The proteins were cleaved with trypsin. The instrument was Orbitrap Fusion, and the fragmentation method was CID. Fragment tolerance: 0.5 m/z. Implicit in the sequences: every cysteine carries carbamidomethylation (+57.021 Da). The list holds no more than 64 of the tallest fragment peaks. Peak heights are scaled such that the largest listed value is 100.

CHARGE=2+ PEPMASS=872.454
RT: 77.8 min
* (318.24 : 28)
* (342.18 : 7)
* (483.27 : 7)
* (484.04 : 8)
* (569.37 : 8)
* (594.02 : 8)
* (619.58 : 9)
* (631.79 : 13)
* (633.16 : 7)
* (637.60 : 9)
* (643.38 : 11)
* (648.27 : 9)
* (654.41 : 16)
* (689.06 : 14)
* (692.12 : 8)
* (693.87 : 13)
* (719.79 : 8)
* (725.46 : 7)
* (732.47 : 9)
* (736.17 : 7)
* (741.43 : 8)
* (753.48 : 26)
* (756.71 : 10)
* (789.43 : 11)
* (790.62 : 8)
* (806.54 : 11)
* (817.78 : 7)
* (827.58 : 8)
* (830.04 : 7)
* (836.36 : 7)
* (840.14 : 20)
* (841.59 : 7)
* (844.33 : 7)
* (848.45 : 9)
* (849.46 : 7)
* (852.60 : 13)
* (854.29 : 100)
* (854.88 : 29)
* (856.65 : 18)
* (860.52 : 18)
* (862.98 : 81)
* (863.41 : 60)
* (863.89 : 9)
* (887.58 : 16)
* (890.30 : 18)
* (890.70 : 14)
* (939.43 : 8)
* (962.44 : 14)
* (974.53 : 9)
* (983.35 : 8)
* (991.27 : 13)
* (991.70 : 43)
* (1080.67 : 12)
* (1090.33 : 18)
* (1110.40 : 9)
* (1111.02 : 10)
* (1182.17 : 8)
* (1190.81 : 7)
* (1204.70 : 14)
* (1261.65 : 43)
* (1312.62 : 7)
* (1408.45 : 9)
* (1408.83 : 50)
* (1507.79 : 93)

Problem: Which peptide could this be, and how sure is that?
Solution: HVVFGNVTPETMSVVK 99%

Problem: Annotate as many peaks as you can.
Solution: 890.30: y8 | 991.70: y9 | 1204.70: y11 | 1261.65: y12 | 631.79: y12^2 | 1408.83: y13 | 1507.79: y14 | 483.27: b4 | 654.41: b6 | 753.48: b7 | 854.29: b8 | 1080.67: b10 | 1312.62: b12 | 974.53: y9-NH3 | 594.02: y11-H2O^2 | 318.24: b3-H2O | 836.36: b8-H2O | 725.46: a7 | 862.98: prec-H2O^2